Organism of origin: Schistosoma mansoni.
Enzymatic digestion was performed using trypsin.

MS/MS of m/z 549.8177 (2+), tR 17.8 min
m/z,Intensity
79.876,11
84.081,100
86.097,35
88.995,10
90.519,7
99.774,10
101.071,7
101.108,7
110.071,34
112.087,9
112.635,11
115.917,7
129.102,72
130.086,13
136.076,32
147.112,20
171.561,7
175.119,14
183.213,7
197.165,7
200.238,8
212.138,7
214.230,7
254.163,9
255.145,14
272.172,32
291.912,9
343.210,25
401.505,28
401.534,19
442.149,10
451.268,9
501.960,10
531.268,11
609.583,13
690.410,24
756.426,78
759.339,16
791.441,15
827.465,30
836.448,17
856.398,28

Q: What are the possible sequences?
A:
1) VSRPLHHPR | confident, 98%

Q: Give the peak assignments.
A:
| m/z | ion |
|---|---|
| 175.119 | y1 +R |
| 272.172 | y2 +P |
| 756.426 | y6 |
| 343.210 | b3 +VSR |
| 690.410 | b6 +PLH |
| 827.465 | b7 +H |
| 254.163 | y2-H2O |
| 255.145 | y2-NH3 |
| 86.097 | Imm-L/I |
| 110.071 | Imm-H |
| 112.087 | Imm-R-NH3 |